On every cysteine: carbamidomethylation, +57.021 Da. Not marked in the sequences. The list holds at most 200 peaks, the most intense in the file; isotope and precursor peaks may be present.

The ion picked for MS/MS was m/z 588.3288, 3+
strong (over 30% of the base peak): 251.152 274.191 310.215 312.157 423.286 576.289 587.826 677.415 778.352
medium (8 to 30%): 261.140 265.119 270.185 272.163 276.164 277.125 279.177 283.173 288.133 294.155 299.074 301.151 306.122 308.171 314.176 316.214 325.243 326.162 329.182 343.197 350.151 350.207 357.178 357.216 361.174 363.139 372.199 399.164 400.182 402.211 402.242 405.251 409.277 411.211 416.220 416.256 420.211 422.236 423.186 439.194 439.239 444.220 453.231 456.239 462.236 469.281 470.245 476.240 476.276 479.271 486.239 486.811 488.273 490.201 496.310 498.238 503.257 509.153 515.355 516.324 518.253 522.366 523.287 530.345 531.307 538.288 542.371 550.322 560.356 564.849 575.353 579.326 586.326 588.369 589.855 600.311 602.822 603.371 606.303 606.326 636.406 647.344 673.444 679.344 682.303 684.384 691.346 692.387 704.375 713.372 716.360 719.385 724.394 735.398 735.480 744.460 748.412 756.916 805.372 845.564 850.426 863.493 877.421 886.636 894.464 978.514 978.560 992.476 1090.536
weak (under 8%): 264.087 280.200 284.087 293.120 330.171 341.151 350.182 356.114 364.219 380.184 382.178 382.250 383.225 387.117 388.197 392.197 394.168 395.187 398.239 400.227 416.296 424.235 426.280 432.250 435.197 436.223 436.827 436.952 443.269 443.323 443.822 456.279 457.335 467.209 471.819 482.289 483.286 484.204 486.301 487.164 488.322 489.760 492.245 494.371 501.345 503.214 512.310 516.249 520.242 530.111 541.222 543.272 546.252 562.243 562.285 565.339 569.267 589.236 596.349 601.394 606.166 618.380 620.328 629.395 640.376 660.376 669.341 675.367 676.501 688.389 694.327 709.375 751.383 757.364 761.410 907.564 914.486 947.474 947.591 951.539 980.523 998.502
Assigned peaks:
ion	m/z
b2	251.152
b5	560.356
y4	576.289
b6	673.444
b13-H2O^2	735.398
y13^2	756.916
y6	778.352
y7	877.421
y9	1090.536
Plausible peptides:
  LHPLVIVNVSDHYTR (prob. 99%)
Mods: none; Formula: C80H127N23O22; Monoisotopic mass: 1761.9526 Da; Mass error: +6.8 ppm; Matched intensity: 11%; Bond coverage: 6 of 14; Protein: COP9 signalosome complex subunit 6 (LOC123409568, A0A8I6YUS4); Measured neutral mass: 1761.965 Da; Residues whose order the peaks leave open: L1-H2, P3-V5, V7-N8, S10-D11, H12-R15

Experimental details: Origin (species): Hordeum vulgare. Conditions of this sample: strain: Morex. Proteins were subjected to digestion with trypsin. Data were collected on maXis.